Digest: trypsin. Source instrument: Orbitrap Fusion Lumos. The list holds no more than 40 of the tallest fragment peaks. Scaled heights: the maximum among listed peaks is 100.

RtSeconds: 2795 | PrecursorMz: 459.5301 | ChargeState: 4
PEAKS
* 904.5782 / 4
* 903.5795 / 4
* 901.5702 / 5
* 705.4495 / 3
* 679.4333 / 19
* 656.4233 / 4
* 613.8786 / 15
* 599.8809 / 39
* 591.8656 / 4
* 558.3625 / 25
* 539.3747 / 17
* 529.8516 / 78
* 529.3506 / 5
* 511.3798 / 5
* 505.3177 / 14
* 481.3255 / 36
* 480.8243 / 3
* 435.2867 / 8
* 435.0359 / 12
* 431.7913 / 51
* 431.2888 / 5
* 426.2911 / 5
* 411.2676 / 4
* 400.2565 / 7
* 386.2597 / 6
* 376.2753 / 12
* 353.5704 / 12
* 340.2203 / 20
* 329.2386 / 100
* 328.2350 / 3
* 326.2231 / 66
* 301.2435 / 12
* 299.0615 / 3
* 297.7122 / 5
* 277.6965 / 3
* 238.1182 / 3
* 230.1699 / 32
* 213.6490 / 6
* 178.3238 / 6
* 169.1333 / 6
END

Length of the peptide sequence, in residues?
10 amino acid residues.

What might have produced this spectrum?
(tmt)-VPLT(ph)GPVK(tmt)EK(tmt)
Confidence: confident
Competing matches: nothing close

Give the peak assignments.
376.2753 (y1) | 505.3177 (y2) | 431.7913 (y3++) | 481.3255 (y4++) | 529.8516 (y5++) | 353.5704 (y5+++) | 558.3625 (y6++) | 329.2386 (b1) | 426.2911 (b2) | 539.3747 (b3) | 599.8809 (y7-H3PO4++) | 656.4233 (y8-H3PO4++) | 679.4333 (b5-H3PO4) | 301.2435 (a1) | 511.3798 (a3) | 435.0359 (parent-H3PO4++++) | 230.1699 (cleaved tag) | 435.2867 (parent-H3PO4++++ isotope)

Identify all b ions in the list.
b1, b2 and b3.

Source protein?
Sarcoplasmic/endoplasmic reticulum calcium ATPase 1 (Atp2a1, Q8R429), residues 535 to 544.